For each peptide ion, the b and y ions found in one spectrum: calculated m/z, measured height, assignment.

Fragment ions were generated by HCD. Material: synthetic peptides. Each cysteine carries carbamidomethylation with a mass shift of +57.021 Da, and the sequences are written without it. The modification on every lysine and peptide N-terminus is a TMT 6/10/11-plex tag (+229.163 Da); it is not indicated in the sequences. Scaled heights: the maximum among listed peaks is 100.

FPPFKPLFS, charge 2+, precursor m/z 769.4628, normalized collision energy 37
BEGIN PEAKS
253.118  3% [y2]
377.239  100% [b1]
463.255  7% [y4]
474.291  8% [b2]
484.294  1% [y6²⁺]
532.821  7% [y7²⁺]
538.339  27% [b5²⁺]
581.347  48% [y8²⁺]
586.865  2% [b6²⁺]
643.407  17% [b7²⁺]
716.941  8% [b8²⁺]
718.413  4% [b4]
820.513  15% [y5]
967.581  8% [y6]
1064.634  24% [y7]
1075.670  2% [b5]
1161.687  83% [y8]
END PEAKS

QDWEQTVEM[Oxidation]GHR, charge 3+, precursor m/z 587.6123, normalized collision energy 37
BEGIN PEAKS
175.119  27% [y1]
258.621  2% [y4²⁺]
312.178  5% [y2]
323.142  3% [y5²⁺]
358.229  14% [b1]
369.199  17% [y3]
372.677  4% [y6²⁺]
423.200  2% [y7²⁺]
473.256  100% [b2]
516.235  16% [y4]
645.277  35% [y5]
659.335  79% [b3]
744.346  19% [y6]
788.378  93% [b4]
845.393  19% [y7]
916.436  45% [b5]
973.452  10% [y8]
1017.484  9% [b6]
END PEAKS

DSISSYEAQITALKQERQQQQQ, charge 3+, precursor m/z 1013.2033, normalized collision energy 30
BEGIN PEAKS
345.197  100% [b1]
432.229  50% [b2]
545.313  50% [b3]
983.549  100% [b14²⁺]
1011.483  50% [b7]
END PEAKS

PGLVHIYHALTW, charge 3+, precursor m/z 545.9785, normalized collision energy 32
BEGIN PEAKS
205.097  50% [y1]
306.145  68% [y2]
367.232  33% [b5²⁺]
384.244  4% [b2]
419.229  2% [y3]
423.774  20% [b6²⁺]
497.328  20% [b3]
505.305  19% [b7²⁺]
520.769  2% [y8²⁺]
573.835  78% [b8²⁺]
596.397  34% [b4]
609.353  100% [b9²⁺]
627.325  2% [y5]
665.895  21% [b10²⁺]
716.419  4% [b11²⁺]
733.456  16% [b5]
790.388  2% [y6]
846.540  11% [b6]
903.472  1% [y7]
1009.603  12% [b7]
END PEAKS

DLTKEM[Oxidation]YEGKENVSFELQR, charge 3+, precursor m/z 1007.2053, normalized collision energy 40
BEGIN PEAKS
175.119  79% [y1]
303.178  11% [y2]
345.197  100% [b1]
416.262  42% [y3]
458.281  28% [b2]
458.797  6% [b4²⁺]
523.318  12% [b5²⁺]
545.304  9% [y4]
559.329  22% [b3]
692.373  12% [y5]
739.912  3% [y10²⁺]
768.423  9% [y11²⁺]
779.405  19% [y6]
878.473  8% [y7]
914.476  3% [y13²⁺]
916.587  10% [b4]
992.516  24% [y8]
1045.629  13% [b5]
1121.559  9% [y9]
1535.838  7% [y11]
1664.880  4% [y12]
1827.944  3% [y13]
END PEAKS

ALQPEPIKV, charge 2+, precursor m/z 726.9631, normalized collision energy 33
BEGIN PEAKS
301.207  41% [b1]
343.244  2% [y4²⁺]
414.291  52% [b2]
456.292  2% [y6²⁺]
475.344  17% [y2]
542.350  100% [b3]
588.428  1% [y3]
639.403  2% [b4]
668.424  25% [b8²⁺]
685.481  45% [y4]
768.445  18% [b5]
814.524  3% [y5]
911.576  52% [y6]
978.582  3% [b7]
1039.635  5% [y7]
1152.719  6% [y8]
END PEAKS

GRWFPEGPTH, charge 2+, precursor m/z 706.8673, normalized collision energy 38
BEGIN PEAKS
156.077  100% [y1]
257.124  6% [y2]
354.177  5% [y3]
411.199  9% [y4]
437.250  2% [b5²⁺]
443.293  6% [b2]
501.772  8% [b6²⁺]
530.282  11% [b7²⁺]
578.809  6% [b8²⁺]
637.294  8% [y6]
776.440  8% [b4]
1002.536  13% [b6]
1059.557  11% [b7]
1257.658  6% [b9]
END PEAKS

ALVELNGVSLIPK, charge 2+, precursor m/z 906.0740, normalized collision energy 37
BEGIN PEAKS
301.207  17% [b1]
376.276  12% [y1]
414.291  24% [b2]
473.328  100% [y2]
513.360  19% [b3]
586.413  9% [y3]
642.402  32% [b4]
699.497  3% [y4]
755.486  14% [b5]
786.529  7% [y5]
869.529  9% [b6]
926.551  13% [b7]
942.619  4% [y7]
1025.619  13% [b8]
1056.661  3% [y8]
1112.651  13% [b9]
1169.745  2% [y9]
1225.735  6% [b10]
1298.788  2% [y10]
1338.819  8% [b11]
END PEAKS

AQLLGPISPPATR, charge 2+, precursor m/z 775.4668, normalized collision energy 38
BEGIN PEAKS
175.119  38% [y1]
276.167  5% [y2]
301.207  60% [b1]
347.204  2% [y3]
429.266  100% [b2]
444.257  7% [y4]
541.309  38% [y5]
542.350  74% [b3]
628.341  12% [y6]
655.434  46% [b4]
712.456  40% [b5]
741.425  2% [y7]
809.508  3% [b6]
838.478  19% [y8]
895.500  44% [y9]
922.592  11% [b7]
1008.584  24% [y10]
1009.624  24% [b8]
1121.668  13% [y11]
1249.726  11% [y12]
END PEAKS

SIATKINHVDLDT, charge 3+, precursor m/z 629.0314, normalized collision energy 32
BEGIN PEAKS
120.066  2% [y1]
235.092  5% [y2]
430.286  2% [b2]
480.318  18% [b5²⁺]
501.323  2% [b3]
536.860  21% [b6²⁺]
593.882  100% [b7²⁺]
662.411  56% [b8²⁺]
699.331  3% [y6]
711.945  11% [b9²⁺]
769.459  15% [b10²⁺]
826.001  3% [b11²⁺]
883.514  3% [b12²⁺]
END PEAKS

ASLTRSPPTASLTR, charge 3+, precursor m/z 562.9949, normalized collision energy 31
BEGIN PEAKS
175.119  75% [y1]
379.740  100% [b5²⁺]
421.740  25% [y8²⁺]
423.256  50% [b6²⁺]
649.867  25% [b11²⁺]
706.409  25% [b12²⁺]
745.420  25% [y7]
756.933  25% [b13²⁺]
842.473  50% [y8]
END PEAKS